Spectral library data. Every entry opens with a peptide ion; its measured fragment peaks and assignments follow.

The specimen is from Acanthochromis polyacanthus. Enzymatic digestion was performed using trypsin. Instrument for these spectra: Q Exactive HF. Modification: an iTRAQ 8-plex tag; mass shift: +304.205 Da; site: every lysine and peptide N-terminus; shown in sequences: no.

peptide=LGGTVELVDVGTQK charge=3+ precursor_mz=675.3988
> 101.071  101 imm(Q)
> 102.055  193 imm(E)
> 104.053  83
> 136.076  155
> 139.087  176
> 141.095  37
> 141.102  189
> 143.100  344
> 145.110  290
> 147.107  273
> 149.117  169
> 157.097  73 internal VG
> 159.104  40
> 160.087  87
> 161.110  177
> 162.094  84
> 163.098  100
> 165.117  95
> 166.101  42
> 175.119  169
> 185.165  74 internal LV-CO
> 187.090  42
> 187.107  167 internal VD-CO
> 201.183  816
> 203.183  120
> 205.190  217
> 212.102  84
> 213.160  72 internal LV
> 215.102  109 internal VD
> 219.193  649
> 221.193  100
> 223.201  189
> 229.118  99 internal VE
> 243.133  37 internal EL
> 257.092  154
> 305.210  340 tag ion
> 328.186  69 internal LVD
> 390.298  37 a1
> 404.279  136
> 418.294  416 b1
> 451.315  768 y1
> 475.315  43 b2
> 517.364  38
> 548.364  75
> 561.358  41
> 562.348  190 y2-NH3
> 579.373  202 y2
> 580.362  71
> 615.373  112 b4-H2O
> 633.386  283 b4
> 680.423  157 y3
> 719.435  147 y4-H2O
> 732.453  300 b5
> 737.442  486 y4
> 836.509  44 y5
> 861.494  999 b6
> 933.529  41 y6-H2O
> 951.544  150 y6
> 974.584  377 b7
> 1044.582  42
> 1045.558  88
> 1073.638  42 b8
> 1105.592  79
> 1188.665  206 b9
Estimated confidence: secure

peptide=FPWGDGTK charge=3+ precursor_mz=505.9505
> 125.071  125
> 127.050  13
> 129.102  18
> 130.065  270
> 130.086  15
> 131.070  16
> 131.082  29 internal GT-CO
> 136.076  21
> 139.087  88
> 141.092  28
> 141.103  85
> 143.100  191
> 145.110  158
> 147.108  110
> 149.117  105
> 157.098  21
> 159.077  22 internal GT
> 159.092  203 imm(W)
> 161.111  50
> 165.118  21
> 167.082  16
> 173.055  47 internal GD
> 187.086  16
> 201.183  247
> 203.183  48
> 205.190  83
> 215.121  15
> 219.193  200
> 221.195  22
> 223.201  63
> 224.103  15
> 228.097  18
> 256.144  201 internal PW-CO
> 284.139  222 internal PW
> 304.266  27
> 305.209  158 tag ion
> 341.160  25 internal PWG
> 419.258  19
> 424.283  229 a1
> 450.314  19
> 451.320  298 y1
> 452.277  999 b1
> 456.186  46 internal PWGD
> 532.341  20
> 549.332  23 b2
> 552.365  60 y2
> 591.380  17 y3-H2O
> 609.384  87 y3
> 614.377  15
> 724.407  26 y4
> 763.421  56 y5-H2O
> 781.435  112 y5
Estimated confidence: secure

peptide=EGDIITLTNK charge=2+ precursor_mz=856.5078
> 139.087  157
> 141.093  88
> 141.102  201
> 143.100  295
> 145.110  321
> 147.108  287
> 149.117  143
> 157.097  57
> 159.104  52
> 161.111  136
> 165.118  91
> 188.110  62
> 201.183  999
> 203.184  241
> 205.190  301
> 219.194  639
> 221.194  143
> 223.201  162
> 305.210  251 tag ion
> 376.290  43
> 404.279  266
> 418.297  52
> 420.238  43
> 427.293  108
> 433.264  47
> 434.253  428 b1
> 451.316  313 y1
> 473.296  69
> 489.264  49
> 491.273  60 b2
> 565.358  87 y2
> 602.340  46
> 606.301  487 b3
> 666.406  143 y3
> 691.392  46 a4
> 719.387  240 b4
> 779.498  65 y4
> 819.946  47
> 832.469  237 b5
> 834.951  68
> 847.989  44 p-NH3++
> 880.539  117 y5
> 915.505  93 b6-H2O
> 933.517  84 b6
> 993.623  59 y6
> 1028.598  56 b7-H2O
> 1046.600  63 b7
> 1106.701  53 y7
> 1261.689  49 b9
> 1278.743  116 y9
> 1279.717  93
> 1280.644  41
> 1307.691  54
> 1389.778  64
> 1390.746  62
> 1406.779  183
> 1407.794  261
> 1408.769  216
> 1409.720  125
> 1493.806  42
> 1494.785  48
> 1566.856  41
> 1567.865  43
> 1568.865  52
Estimated confidence: secure

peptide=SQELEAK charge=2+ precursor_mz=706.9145
> 101.088  28
> 139.087  132
> 141.093  77
> 141.103  176
> 143.100  273
> 145.110  256
> 147.108  327
> 149.116  162
> 157.097  48
> 159.104  52
> 160.088  65
> 161.111  131
> 163.098  101
> 163.112  32
> 165.117  72
> 166.102  43
> 175.119  86
> 188.111  76
> 201.183  999
> 203.184  220
> 205.190  250
> 219.194  598
> 221.194  149
> 223.201  179
> 233.132  37
> 305.210  202 tag ion
> 362.233  35
> 374.232  93 y4-NH3++
> 388.246  32
> 392.241  130 b1
> 404.281  46
> 406.260  20
> 418.295  84
> 420.236  33
> 451.315  301 y1
> 520.299  80 b2
> 522.357  129 y2
> 532.378  62
> 550.392  34
> 634.371  39 y3-NH3
> 646.456  57
> 649.343  141 b3
> 651.396  42 y3
> 689.474  87
> 733.415  38
> 762.424  92 b4
> 764.484  40 y4
> 891.469  142 b5
> 893.520  38 y5
> 944.507  48 b6-H2O
> 961.525  81
> 962.514  102 b6
> 979.542  43
> 1021.556  23
> 1089.606  35
> 1090.607  58
> 1107.625  158
> 1108.613  398
> 1193.642  39
> 1194.631  105
> 1250.724  36
> 1267.735  38
> 1268.726  62
> 1272.738  40
Estimated confidence: secure

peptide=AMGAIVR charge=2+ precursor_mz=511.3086
> 104.053  88 imm(M)
> 112.087  86 imm(R-NH3)
> 139.087  115
> 141.103  46
> 142.097  35
> 143.100  162
> 145.110  117
> 147.108  88
> 149.116  107
> 158.093  164 y1-NH3
> 160.089  29
> 161.111  38
> 175.119  999 y1
> 201.183  414
> 203.183  32
> 205.190  164
> 212.840  38
> 219.193  153
> 223.201  30
> 257.160  42 y2-NH3
> 260.107  33 internal MGA
> 274.188  25 y2
> 305.212  88 tag ion
> 358.175  29
> 375.199  31
> 376.247  126 b1
> 404.280  184
> 507.292  33 b2
> 515.330  50 y5
> 535.319  85
> 564.313  35 b3
> 619.322  132
> 635.345  154 b4
> 646.368  123 y6
> 716.422  47
> 717.410  475
> 718.401  334
> 748.426  104 b5
> 803.432  44
> 804.419  32
> 873.492  115
> 875.502  37
> 876.505  46
> 877.505  126
> 880.518  32
> 881.511  33
> 882.515  35
Estimated confidence: secure

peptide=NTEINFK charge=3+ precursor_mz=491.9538
> 102.055  748 imm(E)
> 129.102  56
> 130.050  47
> 139.087  251
> 141.092  56
> 141.102  180
> 143.099  229
> 145.110  202
> 147.108  239
> 149.117  216
> 161.110  62
> 165.118  53
> 175.119  162
> 188.110  39
> 197.129  67
> 198.087  56
> 201.183  751
> 203.102  35 internal TE-CO
> 203.184  124
> 205.190  278
> 211.108  43
> 212.722  74
> 213.087  54 internal TE-H2O
> 217.098  60
> 219.193  634
> 221.194  44
> 223.200  231
> 228.134  163 internal IN
> 231.097  54 internal TE
> 234.123  177 internal NF-CO
> 262.119  39 internal NF
> 304.161  67
> 305.210  244 tag ion
> 322.236  43
> 418.299  37
> 419.253  735 b1
> 451.316  922 y1
> 476.278  39
> 502.289  358 b2-H2O
> 520.301  457 b2
> 598.384  364 y2
> 605.316  46
> 621.352  120 a3
> 631.332  144 b3-H2O
> 648.338  42
> 649.345  999 b3
> 679.343  63
> 695.397  165 y3-NH3
> 712.423  167 y3
> 762.432  124 b4
> 876.472  67 b5
Estimated confidence: secure